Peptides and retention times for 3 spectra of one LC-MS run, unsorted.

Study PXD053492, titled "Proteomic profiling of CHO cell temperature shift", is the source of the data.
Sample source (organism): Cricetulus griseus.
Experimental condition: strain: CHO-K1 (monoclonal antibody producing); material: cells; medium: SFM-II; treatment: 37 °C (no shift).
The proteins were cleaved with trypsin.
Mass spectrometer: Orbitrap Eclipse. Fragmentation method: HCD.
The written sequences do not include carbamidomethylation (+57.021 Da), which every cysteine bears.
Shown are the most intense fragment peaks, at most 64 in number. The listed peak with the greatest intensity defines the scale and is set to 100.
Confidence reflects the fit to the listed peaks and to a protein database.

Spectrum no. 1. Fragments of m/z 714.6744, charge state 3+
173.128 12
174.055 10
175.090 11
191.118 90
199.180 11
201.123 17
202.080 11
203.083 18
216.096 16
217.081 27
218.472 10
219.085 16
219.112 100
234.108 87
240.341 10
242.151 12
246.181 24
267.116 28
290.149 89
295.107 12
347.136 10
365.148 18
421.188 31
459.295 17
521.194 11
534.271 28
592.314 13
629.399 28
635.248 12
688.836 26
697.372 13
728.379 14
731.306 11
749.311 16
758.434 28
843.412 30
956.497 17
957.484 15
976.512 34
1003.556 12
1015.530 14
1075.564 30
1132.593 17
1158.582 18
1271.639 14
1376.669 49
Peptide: AFAMIIDKLEEDINSSMTN - 0.99
Peak labels: 219.11 [b2], 191.12 [a2], 290.15 [b3], 234.11 [y2], 1376.67 [b12], 421.19 [b4], 534.27 [b5], 217.08 [y2-NH3], 688.84 [b12++], 365.15 [y3], 203.08 [AM internal], 1132.59 [b10], 216.10 [y2-H2O], 749.31 [y7-NH3], 635.25 [y6-H2O], 1003.56 [b9], 521.19 [y5-H2O], 175.09 [AM-CO internal], 202.08 [NS internal], 347.14 [y3-H2O]
Retention time: 133.4 min

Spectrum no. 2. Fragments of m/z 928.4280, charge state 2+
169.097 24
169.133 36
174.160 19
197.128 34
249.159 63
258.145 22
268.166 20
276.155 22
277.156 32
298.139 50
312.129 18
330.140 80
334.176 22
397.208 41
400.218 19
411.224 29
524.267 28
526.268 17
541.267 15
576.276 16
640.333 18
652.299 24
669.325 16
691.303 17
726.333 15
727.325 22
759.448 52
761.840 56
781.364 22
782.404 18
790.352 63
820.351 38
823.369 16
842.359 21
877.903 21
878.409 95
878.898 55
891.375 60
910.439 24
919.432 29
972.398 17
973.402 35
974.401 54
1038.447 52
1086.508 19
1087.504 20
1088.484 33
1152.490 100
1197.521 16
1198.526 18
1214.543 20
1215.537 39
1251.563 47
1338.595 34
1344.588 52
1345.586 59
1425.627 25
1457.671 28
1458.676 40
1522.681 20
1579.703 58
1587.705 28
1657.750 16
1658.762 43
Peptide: LYGPSSVNFAEDFVHSS - 0.99
Peak labels: 1152.49 [y10], 330.14 [y3], 790.35 [y15++], 249.16 [a2], 891.38 [y8], 1579.70 [y15], 761.84 [y14++], 1038.45 [y9], 1251.56 [y11], 820.35 [y7], 1338.60 [y12], 277.16 [b2], 919.43 [parent-H2O++], 1425.63 [y13], 334.18 [b3], 1522.68 [y14], 312.13 [y3-H2O], 691.30 [y6], 576.28 [y5]
Retention time: 104.5 min

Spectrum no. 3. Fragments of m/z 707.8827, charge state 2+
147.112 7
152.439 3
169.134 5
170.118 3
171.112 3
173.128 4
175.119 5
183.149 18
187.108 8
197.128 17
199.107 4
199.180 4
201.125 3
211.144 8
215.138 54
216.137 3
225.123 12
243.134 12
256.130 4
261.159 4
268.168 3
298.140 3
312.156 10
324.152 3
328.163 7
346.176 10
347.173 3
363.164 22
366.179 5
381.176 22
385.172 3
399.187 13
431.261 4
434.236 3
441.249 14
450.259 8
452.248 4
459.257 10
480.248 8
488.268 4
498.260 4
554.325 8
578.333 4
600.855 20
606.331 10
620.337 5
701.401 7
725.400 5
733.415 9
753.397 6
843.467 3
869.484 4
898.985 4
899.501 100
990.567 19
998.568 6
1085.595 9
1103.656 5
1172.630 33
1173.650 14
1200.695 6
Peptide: EISSVPTFLFFK - 0.99
Peak labels: 899.50 [y7], 215.14 [a2], 1172.63 [y10], 197.13 [VP internal], 441.25 [y3], 399.19 [b4-H2O], 243.13 [b2], 225.12 [b2-H2O], 606.33 [PTFLF internal], 346.18 [PTF internal], 459.26 [PTFL internal], 312.16 [b3-H2O], 1085.60 [y9], 187.11 [SV internal], 147.11 [y1], 701.40 [y5], 328.16 [PTF-H2O internal], 753.40 [PTFLFF internal], 998.57 [y8], 169.13 [VP-CO internal], 199.11 [PT internal], 261.16 [FL internal], 173.13 [IS-CO internal], 201.13 [IS internal], 171.11 [PT-CO internal]
Retention time: 121.4 min